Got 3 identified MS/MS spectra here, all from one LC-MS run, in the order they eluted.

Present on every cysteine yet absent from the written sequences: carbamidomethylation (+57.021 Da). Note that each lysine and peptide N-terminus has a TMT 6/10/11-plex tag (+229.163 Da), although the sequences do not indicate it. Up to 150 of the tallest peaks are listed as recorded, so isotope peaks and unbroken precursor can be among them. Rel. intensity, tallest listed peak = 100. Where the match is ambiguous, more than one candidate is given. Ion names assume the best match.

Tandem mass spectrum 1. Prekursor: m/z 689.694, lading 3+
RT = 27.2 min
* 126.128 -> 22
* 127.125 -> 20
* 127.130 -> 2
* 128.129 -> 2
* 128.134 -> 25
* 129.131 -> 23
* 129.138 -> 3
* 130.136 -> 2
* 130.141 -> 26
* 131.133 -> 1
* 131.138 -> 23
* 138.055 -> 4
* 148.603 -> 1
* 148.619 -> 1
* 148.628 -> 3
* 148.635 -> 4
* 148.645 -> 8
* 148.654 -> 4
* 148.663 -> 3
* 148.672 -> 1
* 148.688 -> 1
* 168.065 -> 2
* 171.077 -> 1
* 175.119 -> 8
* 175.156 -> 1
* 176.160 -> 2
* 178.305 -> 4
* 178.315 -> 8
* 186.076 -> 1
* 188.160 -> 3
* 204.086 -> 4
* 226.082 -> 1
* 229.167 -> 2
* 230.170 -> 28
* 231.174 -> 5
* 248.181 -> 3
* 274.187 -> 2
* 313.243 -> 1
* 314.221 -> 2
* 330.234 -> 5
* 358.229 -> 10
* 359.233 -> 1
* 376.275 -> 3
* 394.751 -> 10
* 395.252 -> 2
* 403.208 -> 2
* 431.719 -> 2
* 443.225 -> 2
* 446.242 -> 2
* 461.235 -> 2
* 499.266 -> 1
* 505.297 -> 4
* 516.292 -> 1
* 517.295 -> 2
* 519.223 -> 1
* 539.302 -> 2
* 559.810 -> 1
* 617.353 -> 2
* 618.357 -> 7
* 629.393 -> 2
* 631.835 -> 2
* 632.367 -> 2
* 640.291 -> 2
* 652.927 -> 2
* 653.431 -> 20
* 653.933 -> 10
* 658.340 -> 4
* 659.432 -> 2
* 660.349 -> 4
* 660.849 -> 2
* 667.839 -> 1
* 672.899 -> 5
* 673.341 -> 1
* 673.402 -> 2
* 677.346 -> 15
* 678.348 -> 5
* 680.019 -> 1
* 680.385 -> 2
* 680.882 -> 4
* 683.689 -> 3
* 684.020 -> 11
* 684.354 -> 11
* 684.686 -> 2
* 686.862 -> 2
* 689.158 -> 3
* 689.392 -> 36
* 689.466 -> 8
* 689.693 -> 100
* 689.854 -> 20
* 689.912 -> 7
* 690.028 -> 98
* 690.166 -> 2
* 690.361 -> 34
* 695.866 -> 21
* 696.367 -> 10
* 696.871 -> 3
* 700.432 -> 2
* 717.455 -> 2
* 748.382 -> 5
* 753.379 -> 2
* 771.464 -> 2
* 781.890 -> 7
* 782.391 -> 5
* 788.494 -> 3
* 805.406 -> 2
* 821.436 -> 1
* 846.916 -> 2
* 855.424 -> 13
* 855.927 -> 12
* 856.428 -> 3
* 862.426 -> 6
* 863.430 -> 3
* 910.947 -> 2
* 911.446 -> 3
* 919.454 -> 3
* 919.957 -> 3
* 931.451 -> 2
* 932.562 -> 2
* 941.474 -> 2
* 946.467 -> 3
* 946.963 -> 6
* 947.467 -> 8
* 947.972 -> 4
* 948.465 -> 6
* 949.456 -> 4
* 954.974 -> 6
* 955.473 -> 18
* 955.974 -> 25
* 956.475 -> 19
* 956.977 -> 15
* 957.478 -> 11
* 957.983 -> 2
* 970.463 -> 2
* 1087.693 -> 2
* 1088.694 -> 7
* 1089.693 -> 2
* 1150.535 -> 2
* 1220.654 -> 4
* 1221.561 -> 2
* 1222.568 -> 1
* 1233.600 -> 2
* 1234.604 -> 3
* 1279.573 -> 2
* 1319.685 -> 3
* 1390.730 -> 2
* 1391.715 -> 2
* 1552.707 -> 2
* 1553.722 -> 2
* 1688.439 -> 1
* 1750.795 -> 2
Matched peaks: 126.128 reporter | 127.125 reporter | 127.130 reporter | 128.129 reporter | 128.134 reporter | 129.131 reporter | 129.138 reporter | 130.136 reporter | 130.141 reporter | 131.133 reporter | 131.138 reporter | 175.119 y(1) | 230.170 tag ion | 231.174 tag ion 13C | 330.234 a(1) | 358.229 b(1) | 359.233 b(1) 13C | 394.751 y(5) 2+ | 395.252 y(5) 2+ 13C | 505.297 b(2) | 516.292 y(7) 2+ | 559.810 y(8) 2+ | 629.393 y(3)-NH3 | 631.835 y(10) 2+ | 660.349 y(11) 2+ | 660.849 y(11) 2+ 13C | 677.346 b(4) | 678.348 b(4) 13C | 683.689 precursor-H2O 3+ | 684.020 precursor-NH3 3+ | 684.354 precursor-NH3 3+ 13C | 684.686 precursor-NH3 3+ 13C2 | 686.862 y(12)-H2O 2+ | 689.693 precursor 3+ | 690.028 precursor 3+ 13C | 690.361 precursor 3+ 13C2 | 695.866 y(12) 2+ | 696.367 y(12) 2+ 13C | 696.871 y(12) 2+ 13C2 | 700.432 y(4)-NH3 | 717.455 y(4) | 748.382 b(5) | 753.379 y(13) 2+ | 771.464 y(5)-NH3 | 781.890 y(14) 2+ | 782.391 y(14) 2+ 13C | 788.494 y(5) | 805.406 b(6) | 846.916 y(15)-NH3 2+ | 855.424 y(15) 2+ | 855.927 y(15) 2+ 13C | 856.428 y(15) 2+ 13C2 | 862.426 b(7) | 863.430 b(7) 13C | 931.451 b(8)-H2O | 949.456 b(8) | 1150.535 b(10) | 1279.573 b(11) | 1319.685 y(11) | 1390.730 y(12)
Rank 1: QFGDAGGSSNEAANKR
Estimated confidence: confident
Chemical formula: C80[13C]8H141N25[15N]2O30
Stretches of unproven order: A13-K15

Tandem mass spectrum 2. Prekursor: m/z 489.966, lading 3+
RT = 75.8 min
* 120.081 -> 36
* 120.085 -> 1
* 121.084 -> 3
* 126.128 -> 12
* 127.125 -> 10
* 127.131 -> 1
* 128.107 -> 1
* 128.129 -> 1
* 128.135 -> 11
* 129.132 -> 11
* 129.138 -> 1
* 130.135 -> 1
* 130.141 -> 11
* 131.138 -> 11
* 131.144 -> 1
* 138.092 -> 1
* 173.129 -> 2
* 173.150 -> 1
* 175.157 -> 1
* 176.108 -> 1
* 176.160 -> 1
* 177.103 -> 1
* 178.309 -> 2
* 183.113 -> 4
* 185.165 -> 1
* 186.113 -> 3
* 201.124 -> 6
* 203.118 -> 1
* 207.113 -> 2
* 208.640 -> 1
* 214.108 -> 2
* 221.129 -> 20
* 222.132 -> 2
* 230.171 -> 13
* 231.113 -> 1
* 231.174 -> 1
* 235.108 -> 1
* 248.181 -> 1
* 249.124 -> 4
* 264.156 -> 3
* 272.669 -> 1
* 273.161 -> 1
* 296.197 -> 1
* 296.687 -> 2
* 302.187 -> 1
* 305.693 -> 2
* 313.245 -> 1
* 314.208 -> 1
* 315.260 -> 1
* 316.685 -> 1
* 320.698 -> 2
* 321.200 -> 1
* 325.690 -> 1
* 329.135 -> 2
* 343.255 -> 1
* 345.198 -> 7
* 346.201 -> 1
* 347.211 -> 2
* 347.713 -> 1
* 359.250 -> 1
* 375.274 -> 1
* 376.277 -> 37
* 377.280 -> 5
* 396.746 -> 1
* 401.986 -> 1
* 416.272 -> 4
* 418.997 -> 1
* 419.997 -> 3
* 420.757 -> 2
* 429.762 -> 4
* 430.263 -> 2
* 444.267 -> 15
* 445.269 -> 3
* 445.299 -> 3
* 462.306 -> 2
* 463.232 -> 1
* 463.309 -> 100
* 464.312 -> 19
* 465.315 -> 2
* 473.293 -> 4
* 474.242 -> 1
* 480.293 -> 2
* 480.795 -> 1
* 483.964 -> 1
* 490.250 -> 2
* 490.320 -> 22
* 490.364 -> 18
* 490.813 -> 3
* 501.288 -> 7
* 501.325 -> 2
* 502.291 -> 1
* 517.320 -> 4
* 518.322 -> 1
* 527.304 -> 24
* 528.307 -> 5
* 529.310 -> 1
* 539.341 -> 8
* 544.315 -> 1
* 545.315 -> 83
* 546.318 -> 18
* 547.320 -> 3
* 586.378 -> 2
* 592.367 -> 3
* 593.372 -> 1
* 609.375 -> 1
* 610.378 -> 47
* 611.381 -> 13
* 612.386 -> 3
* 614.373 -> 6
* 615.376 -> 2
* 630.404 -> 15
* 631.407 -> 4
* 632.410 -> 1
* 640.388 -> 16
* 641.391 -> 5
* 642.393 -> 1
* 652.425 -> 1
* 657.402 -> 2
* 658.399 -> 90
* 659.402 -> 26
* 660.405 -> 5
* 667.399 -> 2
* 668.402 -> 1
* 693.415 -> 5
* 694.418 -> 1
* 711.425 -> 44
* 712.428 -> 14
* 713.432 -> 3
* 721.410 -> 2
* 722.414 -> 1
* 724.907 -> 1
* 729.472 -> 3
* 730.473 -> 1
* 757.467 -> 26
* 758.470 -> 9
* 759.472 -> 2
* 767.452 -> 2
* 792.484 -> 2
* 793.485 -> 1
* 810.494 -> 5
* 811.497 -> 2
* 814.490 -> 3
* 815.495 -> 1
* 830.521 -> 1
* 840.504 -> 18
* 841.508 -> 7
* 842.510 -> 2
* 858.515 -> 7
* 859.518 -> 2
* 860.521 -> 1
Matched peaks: 120.081 F immonium | 121.084 F immonium 13C | 126.128 reporter | 127.125 reporter | 127.131 reporter | 128.129 reporter | 128.135 reporter | 129.132 reporter | 129.138 reporter | 130.135 reporter | 130.141 reporter | 131.138 reporter | 131.144 reporter | 173.129 int. VT-CO | 183.113 int. VT-H2O | 201.124 int. VT | 207.113 int. FS-CO | 221.129 int. TF-CO | 222.132 int. TF-CO 13C | 230.171 tag ion | 231.113 int. TF-H2O | 231.174 tag ion 13C | 235.108 int. FS | 249.124 int. TF | 296.197 int. VTI-H2O | 296.687 y(3)-H2O 2+ | 305.693 y(3) 2+ | 314.208 int. VTI | 345.198 b(1) | 346.201 b(1) 13C | 347.211 y(4)-H2O 2+ | 347.713 y(4)-H2O 2+ 13C | 359.250 y(1)-NH3 | 376.277 y(1) | 377.280 y(1) 13C | 396.746 y(5)-H2O 2+ | 416.272 a(2) | 444.267 b(2) | 445.269 b(2) 13C | 445.299 y(2)-H2O | 463.309 y(2) | 464.312 y(2) 13C | 465.315 y(2) 13C2 | 483.964 precursor-H2O 3+ | 517.320 a(3) | 518.322 a(3) 13C | 527.304 b(3)-H2O | 528.307 b(3)-H2O 13C | 529.310 b(3)-H2O 13C2 | 545.315 b(3) | 546.318 b(3) 13C | 547.320 b(3) 13C2 | 592.367 y(3)-H2O | 593.372 y(3)-H2O 13C | 610.378 y(3) | 611.381 y(3) 13C | 612.386 y(3) 13C2 | 630.404 a(4) | 631.407 a(4) 13C | 632.410 a(4) 13C2 | 640.388 b(4)-H2O | 641.391 b(4)-H2O 13C | 642.393 b(4)-H2O 13C2 | 658.399 b(4) | 659.402 b(4) 13C | 660.405 b(4) 13C2 | 693.415 y(4)-H2O | 694.418 y(4)-H2O 13C | 711.425 y(4) | 712.428 y(4) 13C | 713.432 y(4) 13C2 | 729.472 a(5) | 730.473 a(5) 13C | 757.467 b(5) | 758.470 b(5) 13C | 759.472 b(5) 13C2 | 792.484 y(5)-H2O | 793.485 y(5)-H2O 13C | 810.494 y(5) | 811.497 y(5) 13C | 830.521 a(6) | 840.504 b(6)-H2O | 841.508 b(6)-H2O 13C | 842.510 b(6)-H2O 13C2 | 858.515 b(6) | 859.518 b(6) 13C | 860.521 b(6) 13C2
Rank 1: DVTIVTFSK
Estimated confidence: confident
Chemical formula: C62[13C]8H116N12[15N]2O19
Stretches of unproven order: none

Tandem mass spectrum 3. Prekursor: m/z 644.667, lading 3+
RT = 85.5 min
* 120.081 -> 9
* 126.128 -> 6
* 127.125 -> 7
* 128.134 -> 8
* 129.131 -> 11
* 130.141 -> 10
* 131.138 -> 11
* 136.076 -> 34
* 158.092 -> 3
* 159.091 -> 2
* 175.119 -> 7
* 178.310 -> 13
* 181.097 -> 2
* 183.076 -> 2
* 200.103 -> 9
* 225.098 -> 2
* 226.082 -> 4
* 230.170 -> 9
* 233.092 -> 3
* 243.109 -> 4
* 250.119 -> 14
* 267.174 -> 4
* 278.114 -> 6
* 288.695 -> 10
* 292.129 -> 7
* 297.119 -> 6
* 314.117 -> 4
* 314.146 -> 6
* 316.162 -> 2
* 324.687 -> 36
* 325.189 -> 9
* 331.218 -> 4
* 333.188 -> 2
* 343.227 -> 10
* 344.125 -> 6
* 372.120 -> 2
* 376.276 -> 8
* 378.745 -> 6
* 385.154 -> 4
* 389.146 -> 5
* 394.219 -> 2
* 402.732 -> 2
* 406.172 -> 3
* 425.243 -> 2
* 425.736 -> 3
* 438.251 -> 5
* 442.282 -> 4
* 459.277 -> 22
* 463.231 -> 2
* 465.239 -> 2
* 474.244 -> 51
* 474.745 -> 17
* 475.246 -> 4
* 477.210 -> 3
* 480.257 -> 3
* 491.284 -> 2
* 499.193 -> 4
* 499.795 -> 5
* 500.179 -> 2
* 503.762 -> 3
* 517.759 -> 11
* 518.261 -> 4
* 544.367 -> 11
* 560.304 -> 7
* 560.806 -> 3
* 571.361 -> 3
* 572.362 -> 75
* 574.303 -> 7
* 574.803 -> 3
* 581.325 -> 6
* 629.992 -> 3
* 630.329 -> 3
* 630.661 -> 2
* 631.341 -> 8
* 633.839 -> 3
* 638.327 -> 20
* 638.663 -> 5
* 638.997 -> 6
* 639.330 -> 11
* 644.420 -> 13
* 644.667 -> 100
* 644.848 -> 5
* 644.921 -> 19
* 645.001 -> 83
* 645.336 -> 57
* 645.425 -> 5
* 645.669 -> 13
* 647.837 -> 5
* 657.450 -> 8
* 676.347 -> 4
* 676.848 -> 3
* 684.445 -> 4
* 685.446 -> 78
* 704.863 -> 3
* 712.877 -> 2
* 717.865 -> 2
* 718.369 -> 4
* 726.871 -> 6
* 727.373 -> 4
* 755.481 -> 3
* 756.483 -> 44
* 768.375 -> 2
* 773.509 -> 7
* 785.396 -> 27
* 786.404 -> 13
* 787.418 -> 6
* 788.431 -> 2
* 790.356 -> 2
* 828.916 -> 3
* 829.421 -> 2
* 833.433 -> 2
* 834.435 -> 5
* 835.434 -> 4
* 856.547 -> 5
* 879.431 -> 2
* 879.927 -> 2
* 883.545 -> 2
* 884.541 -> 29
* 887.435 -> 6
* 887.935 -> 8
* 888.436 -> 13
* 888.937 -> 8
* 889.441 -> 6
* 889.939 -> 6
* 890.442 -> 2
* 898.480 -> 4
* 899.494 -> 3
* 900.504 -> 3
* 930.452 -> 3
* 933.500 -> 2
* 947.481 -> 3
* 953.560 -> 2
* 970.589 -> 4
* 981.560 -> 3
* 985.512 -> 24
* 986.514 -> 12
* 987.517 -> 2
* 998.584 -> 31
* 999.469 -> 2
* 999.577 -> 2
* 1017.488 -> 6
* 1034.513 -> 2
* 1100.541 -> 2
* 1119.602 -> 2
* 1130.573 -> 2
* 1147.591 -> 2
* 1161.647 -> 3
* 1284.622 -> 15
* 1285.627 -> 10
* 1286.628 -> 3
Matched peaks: 120.081 F immonium | 126.128 reporter | 127.125 reporter | 128.134 reporter | 129.131 reporter | 130.141 reporter | 131.138 reporter | 158.092 y(1)-NH3 | 175.119 y(1) | 230.170 tag ion | 267.174 b(2) 2+ | 316.162 y(3)-NH3 | 324.687 b(3) 2+ | 325.189 b(3) 2+ 13C | 333.188 y(3) | 463.231 y(4)-NH3 | 465.239 b(6)-H2O 2+ | 474.244 b(6) 2+ | 474.745 b(6) 2+ 13C | 475.246 b(6) 2+ 13C2 | 480.257 y(4) | 517.759 b(7) 2+ | 518.261 b(7) 2+ 13C | 574.303 b(8) 2+ | 574.803 b(8) 2+ 13C | 631.341 b(3)-NH3 | 638.327 y(6) | 639.330 y(6) 13C | 644.667 precursor 3+ | 645.001 precursor 3+ 13C | 645.336 precursor 3+ 13C2 | 645.669 precursor 3+ 13C3 | 647.837 b(9) 2+ | 676.347 b(10) 2+ | 676.848 b(10) 2+ 13C | 717.865 b(11)-H2O 2+ | 718.369 b(11)-H2O 2+ 13C | 726.871 b(11) 2+ | 727.373 b(11) 2+ 13C | 768.375 y(7)-NH3 | 785.396 y(7) | 786.404 y(7) 13C | 828.916 b(13) 2+ | 829.421 b(13) 2+ 13C | 898.480 y(8) | 930.452 b(6)-NH3 | 947.481 b(6) | 985.512 y(9) | 986.514 y(9) 13C | 987.517 y(9) 13C2 | 1017.488 b(7)-NH3 | 1034.513 b(7) | 1100.541 y(10) | 1119.602 a(8) | 1130.573 b(8)-NH3 | 1147.591 b(8) | 1284.622 y(12) | 1285.627 y(12) 13C | 1286.628 y(12) 13C2
Rank 1: FRDPSDSIFGTFGTR
Estimated confidence: confident
Chemical formula: C84[13C]4H131N22[15N]O26
Stretches of unproven order: F1-R2, P4-S5

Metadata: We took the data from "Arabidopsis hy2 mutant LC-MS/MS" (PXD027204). Species: Arabidopsis thaliana. Seedlings lysed in urea/SDS buffer, FASP digestion, TMT6 labelling, offline pre-fractionation on Ultimate 3000, nano-LC-MS/MS on Orbitrap Fusion Lumos with EASY-nLC; Proteome Discoverer 2.1 and Scaffold Q+. Sample conditions: strain: Col-4; material: seedlings; genotype: wild type; medium: half-strength Murashige and Skoog, 1% sucrose, agar; fraction: 5. Digestion enzyme: trypsin. The mass spectrometer used was Orbitrap Fusion Lumos, with HCD as the fragmentation method.